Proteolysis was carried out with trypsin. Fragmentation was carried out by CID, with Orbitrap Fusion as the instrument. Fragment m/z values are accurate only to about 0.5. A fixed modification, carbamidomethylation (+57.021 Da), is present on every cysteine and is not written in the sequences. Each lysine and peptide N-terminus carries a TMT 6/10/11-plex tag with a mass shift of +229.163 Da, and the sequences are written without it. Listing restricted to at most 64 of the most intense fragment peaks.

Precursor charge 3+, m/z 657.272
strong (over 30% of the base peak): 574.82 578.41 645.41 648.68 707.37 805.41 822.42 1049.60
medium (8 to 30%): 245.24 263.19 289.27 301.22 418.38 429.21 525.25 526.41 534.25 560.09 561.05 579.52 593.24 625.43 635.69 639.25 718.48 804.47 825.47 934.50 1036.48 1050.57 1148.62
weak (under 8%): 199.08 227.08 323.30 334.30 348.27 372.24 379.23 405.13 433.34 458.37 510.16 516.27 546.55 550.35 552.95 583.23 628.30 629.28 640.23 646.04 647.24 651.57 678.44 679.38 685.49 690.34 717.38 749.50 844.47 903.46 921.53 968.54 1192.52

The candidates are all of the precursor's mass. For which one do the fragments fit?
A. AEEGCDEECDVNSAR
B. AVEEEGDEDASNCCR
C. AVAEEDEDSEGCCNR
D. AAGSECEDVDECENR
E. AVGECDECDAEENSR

Best fit: D
The b and y ions that match come to 2 for A, 3 for B, 4 for C, 17 for D and 1 for E.

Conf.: 99%
What each peak is: 289.27 y2+ | 418.38 y3+ | 578.41 y4+ | 707.37 y5+ | 822.42 y6+ | 921.53 y7+ | 1036.48 y8+ | 583.23 y9++ | 301.22 b1+ | 372.24 b2+ | 429.21 b3+ | 645.41 b5+ | 805.41 b6+ | 934.50 b7+ | 1049.60 b8+ | 525.25 b8++ | 1148.62 b9+ | 574.82 b9++ | 690.34 y5-NH3+ | 804.47 y6-H2O+ | 903.46 y7-H2O+ | 579.52 y4+ iso1 | 1050.57 b8+ iso1